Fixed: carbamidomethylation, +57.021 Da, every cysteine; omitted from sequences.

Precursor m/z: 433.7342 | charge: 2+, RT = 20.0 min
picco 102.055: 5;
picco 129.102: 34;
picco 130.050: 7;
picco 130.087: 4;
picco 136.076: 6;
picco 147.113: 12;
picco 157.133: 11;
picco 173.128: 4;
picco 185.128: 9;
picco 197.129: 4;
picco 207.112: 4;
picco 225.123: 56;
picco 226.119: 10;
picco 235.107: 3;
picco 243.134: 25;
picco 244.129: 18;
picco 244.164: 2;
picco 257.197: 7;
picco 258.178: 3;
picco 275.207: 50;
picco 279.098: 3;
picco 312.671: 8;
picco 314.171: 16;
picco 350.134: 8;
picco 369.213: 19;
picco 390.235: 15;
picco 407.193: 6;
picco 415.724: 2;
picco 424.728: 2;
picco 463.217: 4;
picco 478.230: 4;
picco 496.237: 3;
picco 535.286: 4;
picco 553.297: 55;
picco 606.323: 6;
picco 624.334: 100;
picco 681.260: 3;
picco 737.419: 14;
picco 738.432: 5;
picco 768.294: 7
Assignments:
y1: 147.11
y2: 275.21
y3: 390.24
y4: 553.30
y5: 624.33
y5^2: 312.67
y6: 737.42
y6^2: 369.21
b1: 130.05
b2: 243.13
b3: 314.17
y1-H2O: 129.10
y1-NH3: 130.09
y2-H2O: 257.20
y2-NH3: 258.18
y4-H2O: 535.29
y5-H2O: 606.32
b2-H2O: 225.12
a1: 102.06
p-H2O^2: 424.73
internal LA-CO: 157.13
internal LA: 185.13
internal AY-CO: 207.11
internal AY: 235.11
internal DK: 244.13
internal YD: 279.10
internal AYD: 350.13
internal YDK: 407.19
internal LAYD: 463.22
internal AYDK: 478.23
immonium Y: 136.08
Leading candidate: [Acetyl]-SLAYDKK (probable)
PTMs: acetylation on the N-terminus | Formula: C39H63N9O13 | Matched intensity: 93% | Order not fixed by the main ion series: none

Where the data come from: The sample: run type: standard; material: synthetic tryptic peptide pool. The instrument in this experiment was Orbitrap Fusion ETD; ions were fragmented by HCD. These are synthetic peptides, not a digest.